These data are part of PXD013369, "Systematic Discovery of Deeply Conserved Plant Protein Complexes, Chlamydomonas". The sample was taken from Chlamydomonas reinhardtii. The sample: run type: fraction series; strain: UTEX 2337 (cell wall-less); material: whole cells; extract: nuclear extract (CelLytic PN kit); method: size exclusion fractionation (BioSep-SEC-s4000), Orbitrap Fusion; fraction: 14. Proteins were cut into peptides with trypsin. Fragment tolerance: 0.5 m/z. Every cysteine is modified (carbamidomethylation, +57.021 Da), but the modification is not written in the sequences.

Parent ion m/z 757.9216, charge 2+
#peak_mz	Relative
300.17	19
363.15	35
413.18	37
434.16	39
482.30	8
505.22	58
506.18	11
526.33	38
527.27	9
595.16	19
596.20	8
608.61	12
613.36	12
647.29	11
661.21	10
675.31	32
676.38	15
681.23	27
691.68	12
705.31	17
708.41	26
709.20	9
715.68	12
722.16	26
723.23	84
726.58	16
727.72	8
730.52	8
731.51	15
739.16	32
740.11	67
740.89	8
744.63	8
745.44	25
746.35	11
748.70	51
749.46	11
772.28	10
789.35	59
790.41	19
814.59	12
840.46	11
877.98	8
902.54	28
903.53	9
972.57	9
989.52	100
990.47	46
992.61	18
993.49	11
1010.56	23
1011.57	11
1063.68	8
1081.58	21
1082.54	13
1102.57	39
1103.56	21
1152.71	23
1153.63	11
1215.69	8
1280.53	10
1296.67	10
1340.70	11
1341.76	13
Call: DALLISINGIAAGMR (secure, 99%)
Elemental formula: C65H115N19O20S | Error: -0.0 ppm | Cleavages seen: 10 of 14 | Measured neutral mass: 1513.829 Da | Order taken from the database: D1-L3, G9-I10, G13-M14
Peaks accounted for:
m/z 300.17: b(3)
m/z 363.15: y(3)
m/z 413.18: b(4)
m/z 434.16: y(4)
m/z 505.22: y(5)
m/z 506.18: y(5) isotope
m/z 526.33: b(5)
m/z 527.27: b(5) isotope
m/z 608.61: y(12)++
m/z 613.36: b(6)
m/z 675.31: y(7)
m/z 676.38: y(7) isotope
m/z 708.41: b(7)-H2O
m/z 748.70: p-H2O++
m/z 789.35: y(8)
m/z 790.41: y(8) isotope
m/z 840.46: b(8)
m/z 902.54: y(9)
m/z 903.53: y(9) isotope
m/z 989.52: y(10)
m/z 990.47: y(10) isotope
m/z 992.61: b(10)-H2O
m/z 1010.56: b(10)
m/z 1011.57: b(10) isotope
m/z 1063.68: b(11)-H2O
m/z 1081.58: b(11)
m/z 1082.54: b(11) isotope
m/z 1102.57: y(11)
m/z 1103.56: y(11) isotope
m/z 1152.71: b(12)
m/z 1153.63: b(12) isotope
m/z 1215.69: y(12)
m/z 1340.70: b(14)